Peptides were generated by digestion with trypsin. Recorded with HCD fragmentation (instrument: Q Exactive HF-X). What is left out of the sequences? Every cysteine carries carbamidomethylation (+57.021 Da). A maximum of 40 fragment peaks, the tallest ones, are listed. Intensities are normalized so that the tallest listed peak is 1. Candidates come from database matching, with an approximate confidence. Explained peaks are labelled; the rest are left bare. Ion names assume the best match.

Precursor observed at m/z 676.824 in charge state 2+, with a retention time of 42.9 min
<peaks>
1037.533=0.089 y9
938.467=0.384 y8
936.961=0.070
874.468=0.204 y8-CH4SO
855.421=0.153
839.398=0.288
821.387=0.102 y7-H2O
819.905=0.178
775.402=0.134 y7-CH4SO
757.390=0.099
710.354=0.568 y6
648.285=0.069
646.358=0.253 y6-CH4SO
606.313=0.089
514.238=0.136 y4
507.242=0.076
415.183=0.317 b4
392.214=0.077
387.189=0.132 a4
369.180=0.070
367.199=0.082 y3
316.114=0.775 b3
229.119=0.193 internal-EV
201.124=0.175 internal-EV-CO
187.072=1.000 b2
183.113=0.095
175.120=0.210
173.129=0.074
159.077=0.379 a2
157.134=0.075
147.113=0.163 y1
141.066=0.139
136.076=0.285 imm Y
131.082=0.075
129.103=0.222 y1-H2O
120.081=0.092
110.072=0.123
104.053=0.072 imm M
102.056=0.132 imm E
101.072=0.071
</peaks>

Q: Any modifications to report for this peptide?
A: Yep: oxidation on M9.

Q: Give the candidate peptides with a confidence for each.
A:
1. GEEVVEPVM(ox)GYK	0.99

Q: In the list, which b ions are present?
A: b2, b3 and b4.

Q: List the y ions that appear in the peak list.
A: y1, y3, y4, y6, y8 and y9.

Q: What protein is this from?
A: thioredoxin-dependent peroxiredoxin (PRX2, D7G6K3), residues 360 to 371.